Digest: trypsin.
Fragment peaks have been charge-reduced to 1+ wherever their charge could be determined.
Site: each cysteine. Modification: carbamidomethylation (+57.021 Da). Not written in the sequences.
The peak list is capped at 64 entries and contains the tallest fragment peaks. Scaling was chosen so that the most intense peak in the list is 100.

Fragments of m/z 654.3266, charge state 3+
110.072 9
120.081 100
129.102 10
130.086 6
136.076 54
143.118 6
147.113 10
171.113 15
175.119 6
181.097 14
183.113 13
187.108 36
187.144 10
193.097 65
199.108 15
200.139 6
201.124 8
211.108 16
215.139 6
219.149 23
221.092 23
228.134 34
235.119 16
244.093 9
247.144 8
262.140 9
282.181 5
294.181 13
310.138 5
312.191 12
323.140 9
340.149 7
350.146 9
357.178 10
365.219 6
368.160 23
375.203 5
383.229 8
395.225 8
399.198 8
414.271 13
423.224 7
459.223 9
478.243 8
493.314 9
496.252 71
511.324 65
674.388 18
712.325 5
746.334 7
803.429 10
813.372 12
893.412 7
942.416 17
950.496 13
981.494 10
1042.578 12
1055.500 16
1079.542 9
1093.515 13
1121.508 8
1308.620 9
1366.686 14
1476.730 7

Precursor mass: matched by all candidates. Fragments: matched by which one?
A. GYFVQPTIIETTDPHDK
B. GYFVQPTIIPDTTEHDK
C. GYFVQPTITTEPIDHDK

It is A, GYFVQPTIIETTDPHDK. b and y ions matched to peaks: 11 for A, 8 for B and 7 for C.

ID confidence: 99%
Matched peaks: [(110.072, "H immonium"), (120.081, "F immonium"), (129.102, "y1-H2O+"), (130.086, "y1-NH3+"), (136.076, "Y immonium"), (147.113, "y1+"), (171.113, "int. PT-CO"), (181.097, "int. PT-H2O"), (187.144, "int. TI-CO"), (193.097, "a2+"), (199.108, "int. PT"), (200.139, "int. VQ-CO"), (215.139, "int. TI"), (219.149, "int. FV-CO"), (221.092, "b2+"), (228.134, "int. VQ"), (235.119, "int. PH"), (247.144, "int. FV"), (262.140, "y2+"), (294.181, "int. PTI-H2O"), (312.191, "int. PTI"), (350.146, "b3-H2O+"), (368.160, "b3+"), (375.203, "int. FVQ"), (399.198, "y3+"), (478.243, "y4-H2O+"), (496.252, "y4+"), (712.325, "y6+"), (813.372, "y7+"), (942.416, "y8+"), (1055.500, "y9+"), (1366.686, "y12+"), (1476.730, "y13-H2O+")]